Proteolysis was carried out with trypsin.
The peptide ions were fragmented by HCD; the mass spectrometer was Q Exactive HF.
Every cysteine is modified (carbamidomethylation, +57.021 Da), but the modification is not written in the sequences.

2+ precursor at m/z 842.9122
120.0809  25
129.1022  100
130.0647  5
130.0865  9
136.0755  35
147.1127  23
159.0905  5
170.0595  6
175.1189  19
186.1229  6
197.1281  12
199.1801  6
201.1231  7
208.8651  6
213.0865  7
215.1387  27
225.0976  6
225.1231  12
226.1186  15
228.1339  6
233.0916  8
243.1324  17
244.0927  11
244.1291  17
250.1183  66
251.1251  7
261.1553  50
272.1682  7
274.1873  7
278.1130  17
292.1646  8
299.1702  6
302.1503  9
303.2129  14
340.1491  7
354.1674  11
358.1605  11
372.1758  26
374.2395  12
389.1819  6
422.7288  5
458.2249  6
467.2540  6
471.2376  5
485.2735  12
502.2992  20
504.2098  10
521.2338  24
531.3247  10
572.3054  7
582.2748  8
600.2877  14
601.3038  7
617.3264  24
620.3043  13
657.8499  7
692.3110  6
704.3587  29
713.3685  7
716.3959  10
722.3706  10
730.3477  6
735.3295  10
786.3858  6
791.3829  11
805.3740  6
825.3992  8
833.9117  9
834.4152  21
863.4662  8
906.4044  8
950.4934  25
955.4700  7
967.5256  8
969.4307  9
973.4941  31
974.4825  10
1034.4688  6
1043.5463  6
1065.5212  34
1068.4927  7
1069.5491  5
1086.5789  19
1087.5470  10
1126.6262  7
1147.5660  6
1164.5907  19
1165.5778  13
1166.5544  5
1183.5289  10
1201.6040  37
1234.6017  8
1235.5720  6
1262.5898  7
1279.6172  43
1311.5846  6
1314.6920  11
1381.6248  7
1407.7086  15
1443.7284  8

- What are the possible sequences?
  NYKDVDSFVDQINK
Match confidence: secure

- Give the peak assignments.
  147.1127: y1
261.1553: y2
374.2395: y3
502.2992: y4
617.3264: y5
716.3959: y6
863.4662: y7
950.4934: y8
1065.5212: y9
1164.5907: y10
1279.6172: y11
1407.7086: y12
704.3587: y12^2+
278.1130: b2
521.2338: b4
620.3043: b5
735.3295: b6
969.4307: b8
1068.4927: b9
1183.5289: b10
1311.5846: b11
129.1022: y1-18
130.0865: y1-17
244.1291: y2-17
485.2735: y4-17
1147.5660: y10-17
1262.5898: y11-17
389.1819: b3-17
504.2098: b4-17
250.1183: a2
833.9117: prec-18^2+
228.1339: int IN
244.0927: int DQ
292.1646: int YK
458.2249: int KDVD
120.0809: F immonium
136.0755: Y immonium
Apparently also in the isolation window: EIEIDIEPTDKVER, 2+, precursor 843.43. Ions: y1 175.1189, b2 243.1324, b3 372.1758, y4 531.3247, b5 600.2877, b6 713.3685, y8 973.4941, y9 1086.5789, y10 1201.6040, y11 1314.6920, y12 1443.7284